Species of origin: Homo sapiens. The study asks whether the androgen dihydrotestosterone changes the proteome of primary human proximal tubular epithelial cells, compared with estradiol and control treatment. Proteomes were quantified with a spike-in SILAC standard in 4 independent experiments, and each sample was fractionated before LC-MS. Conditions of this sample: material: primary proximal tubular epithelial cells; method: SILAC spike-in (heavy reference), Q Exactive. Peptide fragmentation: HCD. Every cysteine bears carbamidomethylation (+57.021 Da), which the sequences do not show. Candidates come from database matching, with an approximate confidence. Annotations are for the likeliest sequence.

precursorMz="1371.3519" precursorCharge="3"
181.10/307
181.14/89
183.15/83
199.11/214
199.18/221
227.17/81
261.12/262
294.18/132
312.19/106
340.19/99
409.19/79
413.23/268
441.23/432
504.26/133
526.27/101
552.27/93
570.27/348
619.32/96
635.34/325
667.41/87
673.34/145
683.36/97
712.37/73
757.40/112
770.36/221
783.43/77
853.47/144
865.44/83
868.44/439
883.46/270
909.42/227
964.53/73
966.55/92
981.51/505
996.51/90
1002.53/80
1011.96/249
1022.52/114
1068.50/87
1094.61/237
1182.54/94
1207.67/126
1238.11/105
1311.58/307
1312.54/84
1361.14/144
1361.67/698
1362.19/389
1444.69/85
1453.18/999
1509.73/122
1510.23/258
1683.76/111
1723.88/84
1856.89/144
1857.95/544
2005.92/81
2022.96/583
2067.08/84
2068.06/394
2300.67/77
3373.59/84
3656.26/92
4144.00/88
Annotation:
199.18: a2
227.17: b2
294.18: int. IPT-H2O
312.19: int. IPT
340.19: int. PLE
441.23: int. PTLE
504.26: y4
570.27: int. PTLEE
667.41: b6
853.47: b8
909.42: y7
966.55: b9
1011.96: y17++
1022.52: y8
1068.50: y18++
1094.61: b10
1182.54: y9
1207.67: b11
1311.58: y10
1361.14: y24++
1444.69: y26-NH3++
1453.18: y26++
1509.73: y27++
1510.23: y27++ isotope
1683.76: y14
2005.92: y17-NH3
Plausible peptides:
1) IIPTLEEGLQLPSPTATSQLPLESDAVECLNYQHYKG, probability 90%
Intensity explained: 40% | Taxon: Homo sapiens